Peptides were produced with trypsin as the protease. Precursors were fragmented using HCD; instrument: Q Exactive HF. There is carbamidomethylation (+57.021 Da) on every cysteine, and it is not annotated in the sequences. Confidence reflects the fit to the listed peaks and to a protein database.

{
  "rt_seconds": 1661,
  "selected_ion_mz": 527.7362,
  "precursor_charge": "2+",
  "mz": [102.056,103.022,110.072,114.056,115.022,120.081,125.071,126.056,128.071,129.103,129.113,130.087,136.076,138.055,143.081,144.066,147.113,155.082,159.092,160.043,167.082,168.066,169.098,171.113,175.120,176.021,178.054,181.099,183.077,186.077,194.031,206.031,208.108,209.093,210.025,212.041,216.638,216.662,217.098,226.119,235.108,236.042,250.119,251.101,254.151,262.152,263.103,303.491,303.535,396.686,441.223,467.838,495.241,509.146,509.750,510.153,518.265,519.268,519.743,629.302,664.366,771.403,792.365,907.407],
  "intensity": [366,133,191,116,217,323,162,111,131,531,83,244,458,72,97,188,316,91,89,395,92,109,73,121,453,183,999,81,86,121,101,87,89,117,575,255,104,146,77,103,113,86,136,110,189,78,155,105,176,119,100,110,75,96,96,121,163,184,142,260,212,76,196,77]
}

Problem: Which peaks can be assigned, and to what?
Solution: 175.120 (y1 +R); 441.223 (y3 +HE); 629.302 (y5 +ST); 792.365 (y6 +Y); 396.686 (y6++); 263.103 (b2 +FD); 235.108 (a2); 102.056 (Imm-E); 110.072 (Imm-H); 120.081 (Imm-F); 129.113 (Imm-R); 136.076 (Imm-Y)

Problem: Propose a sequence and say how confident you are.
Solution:
1) FDYSTHER, 0.95